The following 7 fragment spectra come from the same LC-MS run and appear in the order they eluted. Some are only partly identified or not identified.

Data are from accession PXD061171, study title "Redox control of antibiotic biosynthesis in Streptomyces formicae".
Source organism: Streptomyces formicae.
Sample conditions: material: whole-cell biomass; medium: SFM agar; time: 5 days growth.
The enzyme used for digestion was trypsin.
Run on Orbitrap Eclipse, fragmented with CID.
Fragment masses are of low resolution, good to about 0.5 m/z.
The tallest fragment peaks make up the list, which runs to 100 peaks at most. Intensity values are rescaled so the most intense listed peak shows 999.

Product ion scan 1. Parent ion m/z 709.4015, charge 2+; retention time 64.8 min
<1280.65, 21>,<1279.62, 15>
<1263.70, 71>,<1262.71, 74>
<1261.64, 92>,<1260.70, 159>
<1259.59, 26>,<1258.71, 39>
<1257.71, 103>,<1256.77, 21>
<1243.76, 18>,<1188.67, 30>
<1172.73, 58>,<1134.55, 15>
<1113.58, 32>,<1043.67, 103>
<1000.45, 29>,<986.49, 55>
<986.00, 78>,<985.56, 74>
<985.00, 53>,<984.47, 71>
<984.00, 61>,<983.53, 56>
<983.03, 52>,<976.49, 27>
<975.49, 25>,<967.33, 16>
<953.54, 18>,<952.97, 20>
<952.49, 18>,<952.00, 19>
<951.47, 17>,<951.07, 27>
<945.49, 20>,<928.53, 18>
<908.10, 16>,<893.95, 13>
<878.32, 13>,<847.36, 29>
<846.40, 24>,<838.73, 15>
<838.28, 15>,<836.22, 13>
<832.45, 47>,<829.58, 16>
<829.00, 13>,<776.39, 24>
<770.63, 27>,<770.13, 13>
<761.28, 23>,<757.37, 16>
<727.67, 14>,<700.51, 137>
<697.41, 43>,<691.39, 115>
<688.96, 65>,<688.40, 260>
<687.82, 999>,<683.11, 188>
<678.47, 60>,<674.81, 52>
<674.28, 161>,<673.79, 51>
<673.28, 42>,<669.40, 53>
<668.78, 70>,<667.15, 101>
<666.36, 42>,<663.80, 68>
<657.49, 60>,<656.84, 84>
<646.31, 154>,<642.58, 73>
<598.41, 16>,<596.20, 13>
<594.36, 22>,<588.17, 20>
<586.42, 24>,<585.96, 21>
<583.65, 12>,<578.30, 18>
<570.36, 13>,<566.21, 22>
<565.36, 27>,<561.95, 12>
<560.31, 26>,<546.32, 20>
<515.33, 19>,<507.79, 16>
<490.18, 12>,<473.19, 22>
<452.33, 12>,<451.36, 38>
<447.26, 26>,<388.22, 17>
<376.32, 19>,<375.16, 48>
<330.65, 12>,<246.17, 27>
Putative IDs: no confident match

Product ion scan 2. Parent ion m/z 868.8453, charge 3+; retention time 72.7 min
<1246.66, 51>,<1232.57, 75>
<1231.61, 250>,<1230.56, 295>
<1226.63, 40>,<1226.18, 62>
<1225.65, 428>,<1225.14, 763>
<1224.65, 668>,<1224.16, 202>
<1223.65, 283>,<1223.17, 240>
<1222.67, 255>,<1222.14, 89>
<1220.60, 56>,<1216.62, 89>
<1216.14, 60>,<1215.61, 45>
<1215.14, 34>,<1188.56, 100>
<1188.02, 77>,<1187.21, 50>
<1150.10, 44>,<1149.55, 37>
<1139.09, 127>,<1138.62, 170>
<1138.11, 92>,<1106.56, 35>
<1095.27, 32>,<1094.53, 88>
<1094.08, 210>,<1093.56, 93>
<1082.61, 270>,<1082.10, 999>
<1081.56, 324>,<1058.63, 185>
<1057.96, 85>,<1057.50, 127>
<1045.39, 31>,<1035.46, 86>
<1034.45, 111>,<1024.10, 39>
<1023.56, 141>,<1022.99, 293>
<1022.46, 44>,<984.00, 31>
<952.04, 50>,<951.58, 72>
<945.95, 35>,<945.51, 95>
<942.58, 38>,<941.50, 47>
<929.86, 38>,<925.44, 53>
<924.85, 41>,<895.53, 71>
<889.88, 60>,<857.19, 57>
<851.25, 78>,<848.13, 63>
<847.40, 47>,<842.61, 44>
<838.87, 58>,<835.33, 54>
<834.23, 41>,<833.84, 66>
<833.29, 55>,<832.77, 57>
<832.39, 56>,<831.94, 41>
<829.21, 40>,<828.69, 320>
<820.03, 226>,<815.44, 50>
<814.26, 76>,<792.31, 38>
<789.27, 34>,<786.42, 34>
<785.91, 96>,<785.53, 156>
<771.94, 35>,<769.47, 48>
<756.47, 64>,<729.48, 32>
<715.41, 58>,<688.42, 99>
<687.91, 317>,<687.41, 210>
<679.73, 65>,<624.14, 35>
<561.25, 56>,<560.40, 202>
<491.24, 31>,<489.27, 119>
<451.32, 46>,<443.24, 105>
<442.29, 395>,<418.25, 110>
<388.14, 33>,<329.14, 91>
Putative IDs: no reliable match

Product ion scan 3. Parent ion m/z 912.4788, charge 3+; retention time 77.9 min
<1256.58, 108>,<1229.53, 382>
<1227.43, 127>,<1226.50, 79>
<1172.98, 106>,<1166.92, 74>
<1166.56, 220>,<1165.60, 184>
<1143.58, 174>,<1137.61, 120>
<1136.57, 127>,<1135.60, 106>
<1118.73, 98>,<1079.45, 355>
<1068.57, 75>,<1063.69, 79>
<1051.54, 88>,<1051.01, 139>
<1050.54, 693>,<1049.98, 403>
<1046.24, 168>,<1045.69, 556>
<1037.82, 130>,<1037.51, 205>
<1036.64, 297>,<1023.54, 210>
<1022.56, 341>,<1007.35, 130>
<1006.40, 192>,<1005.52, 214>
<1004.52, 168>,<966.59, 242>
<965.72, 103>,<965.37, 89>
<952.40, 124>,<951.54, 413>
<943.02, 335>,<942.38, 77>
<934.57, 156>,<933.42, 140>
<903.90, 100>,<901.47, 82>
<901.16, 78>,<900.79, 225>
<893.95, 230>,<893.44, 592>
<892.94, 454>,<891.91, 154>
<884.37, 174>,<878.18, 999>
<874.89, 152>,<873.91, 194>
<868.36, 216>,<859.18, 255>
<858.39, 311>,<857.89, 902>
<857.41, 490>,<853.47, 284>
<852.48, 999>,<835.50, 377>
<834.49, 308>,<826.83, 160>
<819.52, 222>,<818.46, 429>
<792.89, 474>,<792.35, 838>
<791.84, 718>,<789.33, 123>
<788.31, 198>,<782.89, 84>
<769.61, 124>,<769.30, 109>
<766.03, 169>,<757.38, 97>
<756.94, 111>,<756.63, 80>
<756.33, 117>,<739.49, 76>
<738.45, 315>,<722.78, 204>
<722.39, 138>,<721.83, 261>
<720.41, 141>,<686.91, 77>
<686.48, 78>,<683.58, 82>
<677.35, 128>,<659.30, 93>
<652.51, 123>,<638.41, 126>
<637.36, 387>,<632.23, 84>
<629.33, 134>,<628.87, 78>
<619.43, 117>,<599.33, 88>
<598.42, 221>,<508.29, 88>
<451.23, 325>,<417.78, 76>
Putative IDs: unidentified

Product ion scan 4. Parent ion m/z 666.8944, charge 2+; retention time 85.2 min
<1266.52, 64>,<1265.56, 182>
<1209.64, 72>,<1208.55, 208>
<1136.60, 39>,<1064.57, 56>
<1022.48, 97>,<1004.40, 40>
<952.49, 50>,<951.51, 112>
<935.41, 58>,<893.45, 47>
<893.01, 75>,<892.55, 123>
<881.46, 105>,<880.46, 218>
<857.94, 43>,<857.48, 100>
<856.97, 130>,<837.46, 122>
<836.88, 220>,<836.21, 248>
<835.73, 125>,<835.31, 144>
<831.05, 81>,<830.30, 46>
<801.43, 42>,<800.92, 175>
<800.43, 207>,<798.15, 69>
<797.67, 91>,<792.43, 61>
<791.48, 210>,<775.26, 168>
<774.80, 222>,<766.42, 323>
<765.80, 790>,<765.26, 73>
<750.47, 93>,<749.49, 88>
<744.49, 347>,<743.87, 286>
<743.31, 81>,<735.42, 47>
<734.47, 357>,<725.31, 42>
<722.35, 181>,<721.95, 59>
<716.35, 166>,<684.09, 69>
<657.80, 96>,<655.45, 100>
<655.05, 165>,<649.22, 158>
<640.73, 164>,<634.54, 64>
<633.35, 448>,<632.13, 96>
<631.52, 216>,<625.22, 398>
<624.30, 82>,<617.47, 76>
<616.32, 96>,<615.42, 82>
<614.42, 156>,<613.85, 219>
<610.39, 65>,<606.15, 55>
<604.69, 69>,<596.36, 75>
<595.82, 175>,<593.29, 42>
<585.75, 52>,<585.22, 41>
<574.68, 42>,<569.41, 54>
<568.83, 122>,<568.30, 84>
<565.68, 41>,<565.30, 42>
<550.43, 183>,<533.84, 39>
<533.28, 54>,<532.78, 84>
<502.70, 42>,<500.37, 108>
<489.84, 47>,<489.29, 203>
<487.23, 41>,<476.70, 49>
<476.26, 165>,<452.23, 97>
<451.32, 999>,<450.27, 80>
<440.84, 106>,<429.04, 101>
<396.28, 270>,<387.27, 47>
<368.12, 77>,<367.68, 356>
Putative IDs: none found

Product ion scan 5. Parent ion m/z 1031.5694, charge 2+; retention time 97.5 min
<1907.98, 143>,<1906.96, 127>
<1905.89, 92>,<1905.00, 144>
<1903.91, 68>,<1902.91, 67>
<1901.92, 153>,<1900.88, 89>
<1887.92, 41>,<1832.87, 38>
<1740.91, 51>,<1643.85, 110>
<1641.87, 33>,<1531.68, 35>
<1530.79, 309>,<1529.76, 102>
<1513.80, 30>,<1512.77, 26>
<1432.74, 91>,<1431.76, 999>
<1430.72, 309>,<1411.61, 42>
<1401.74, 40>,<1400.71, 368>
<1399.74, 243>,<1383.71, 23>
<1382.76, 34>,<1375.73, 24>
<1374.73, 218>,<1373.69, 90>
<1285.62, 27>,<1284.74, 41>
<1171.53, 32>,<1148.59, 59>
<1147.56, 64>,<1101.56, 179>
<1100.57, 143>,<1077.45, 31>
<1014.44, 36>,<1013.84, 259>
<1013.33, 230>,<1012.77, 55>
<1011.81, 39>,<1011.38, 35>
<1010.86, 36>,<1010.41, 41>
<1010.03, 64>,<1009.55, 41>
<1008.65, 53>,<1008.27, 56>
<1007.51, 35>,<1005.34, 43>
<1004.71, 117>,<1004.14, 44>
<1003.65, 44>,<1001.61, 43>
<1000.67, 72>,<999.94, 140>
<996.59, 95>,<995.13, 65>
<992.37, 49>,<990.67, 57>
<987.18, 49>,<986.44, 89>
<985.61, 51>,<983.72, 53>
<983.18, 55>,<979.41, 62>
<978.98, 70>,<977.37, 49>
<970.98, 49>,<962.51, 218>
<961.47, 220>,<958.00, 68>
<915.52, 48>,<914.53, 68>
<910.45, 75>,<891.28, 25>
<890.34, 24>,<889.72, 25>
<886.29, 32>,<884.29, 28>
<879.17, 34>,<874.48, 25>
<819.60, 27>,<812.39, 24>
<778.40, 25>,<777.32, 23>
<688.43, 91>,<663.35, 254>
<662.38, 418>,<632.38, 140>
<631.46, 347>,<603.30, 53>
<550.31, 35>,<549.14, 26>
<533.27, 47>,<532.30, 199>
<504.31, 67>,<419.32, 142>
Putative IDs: unidentified

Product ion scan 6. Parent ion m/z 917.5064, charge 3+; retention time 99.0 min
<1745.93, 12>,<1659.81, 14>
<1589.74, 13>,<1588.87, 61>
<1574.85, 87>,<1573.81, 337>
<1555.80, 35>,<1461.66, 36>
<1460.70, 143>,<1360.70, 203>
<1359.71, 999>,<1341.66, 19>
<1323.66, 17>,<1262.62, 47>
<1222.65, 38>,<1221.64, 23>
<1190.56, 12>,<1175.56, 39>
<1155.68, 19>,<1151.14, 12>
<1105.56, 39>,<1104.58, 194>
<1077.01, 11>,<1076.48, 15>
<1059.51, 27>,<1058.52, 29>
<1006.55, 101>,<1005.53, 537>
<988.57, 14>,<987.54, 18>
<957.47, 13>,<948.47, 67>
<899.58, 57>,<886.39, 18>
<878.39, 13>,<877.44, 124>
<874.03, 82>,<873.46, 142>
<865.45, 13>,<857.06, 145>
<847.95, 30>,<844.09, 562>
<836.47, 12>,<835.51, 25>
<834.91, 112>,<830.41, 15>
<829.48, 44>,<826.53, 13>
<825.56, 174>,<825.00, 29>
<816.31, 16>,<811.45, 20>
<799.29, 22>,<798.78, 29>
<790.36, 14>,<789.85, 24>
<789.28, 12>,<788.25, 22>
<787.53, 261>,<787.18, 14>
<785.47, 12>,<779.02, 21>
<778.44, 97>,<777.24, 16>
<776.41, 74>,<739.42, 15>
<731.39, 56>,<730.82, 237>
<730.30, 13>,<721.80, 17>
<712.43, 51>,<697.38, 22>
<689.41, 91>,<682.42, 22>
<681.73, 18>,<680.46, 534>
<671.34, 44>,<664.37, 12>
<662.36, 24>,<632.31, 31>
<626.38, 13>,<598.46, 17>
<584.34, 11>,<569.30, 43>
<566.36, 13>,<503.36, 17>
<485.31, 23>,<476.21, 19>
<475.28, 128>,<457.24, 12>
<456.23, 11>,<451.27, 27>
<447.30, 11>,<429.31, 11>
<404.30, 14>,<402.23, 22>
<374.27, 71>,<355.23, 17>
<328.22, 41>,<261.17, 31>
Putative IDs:
- (tmtpro)-IATVGPVITSADMNAPYFFK(tmtpro) (prob. 85%)
- anything else (prob. 15%)
From protein: Uncharacterized protein (KY5_6373, A0A291QI48)
Residues: 200-219
Order taken from the database: I1-V4, G5-A15, P16-F19
Interpreted peaks: 1005.53 y5, 825.56 b6-H2O, 873.46 b15++, 1006.55 y5 isotope, 689.41 b4, 671.34 b4-H2O, 1058.52 y6-H2O, 451.27 y1, 826.53 b6-H2O isotope

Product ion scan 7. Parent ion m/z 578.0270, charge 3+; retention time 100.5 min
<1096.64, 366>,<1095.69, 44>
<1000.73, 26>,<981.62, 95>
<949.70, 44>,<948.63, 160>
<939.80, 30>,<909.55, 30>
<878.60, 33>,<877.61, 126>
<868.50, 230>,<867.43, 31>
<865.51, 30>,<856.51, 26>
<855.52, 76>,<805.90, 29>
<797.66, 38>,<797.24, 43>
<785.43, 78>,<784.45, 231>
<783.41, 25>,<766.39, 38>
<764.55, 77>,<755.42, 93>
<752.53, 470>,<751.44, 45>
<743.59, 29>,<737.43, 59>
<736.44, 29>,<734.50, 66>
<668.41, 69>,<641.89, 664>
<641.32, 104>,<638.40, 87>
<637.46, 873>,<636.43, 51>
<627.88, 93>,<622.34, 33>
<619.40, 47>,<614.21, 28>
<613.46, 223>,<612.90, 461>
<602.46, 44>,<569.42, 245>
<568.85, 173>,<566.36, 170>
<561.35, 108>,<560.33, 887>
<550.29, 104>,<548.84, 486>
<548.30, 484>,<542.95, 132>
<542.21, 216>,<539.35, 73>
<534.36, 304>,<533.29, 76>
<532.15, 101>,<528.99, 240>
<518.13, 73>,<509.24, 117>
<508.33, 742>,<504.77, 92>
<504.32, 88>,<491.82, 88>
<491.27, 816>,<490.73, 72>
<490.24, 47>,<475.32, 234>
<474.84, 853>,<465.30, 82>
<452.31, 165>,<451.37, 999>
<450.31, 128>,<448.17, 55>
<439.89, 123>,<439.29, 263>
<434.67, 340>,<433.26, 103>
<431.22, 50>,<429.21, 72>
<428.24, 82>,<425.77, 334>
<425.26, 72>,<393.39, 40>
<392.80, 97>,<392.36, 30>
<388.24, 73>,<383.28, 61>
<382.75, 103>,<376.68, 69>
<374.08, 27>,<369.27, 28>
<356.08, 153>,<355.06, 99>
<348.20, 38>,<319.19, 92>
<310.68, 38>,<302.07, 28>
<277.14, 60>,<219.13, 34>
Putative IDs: not identified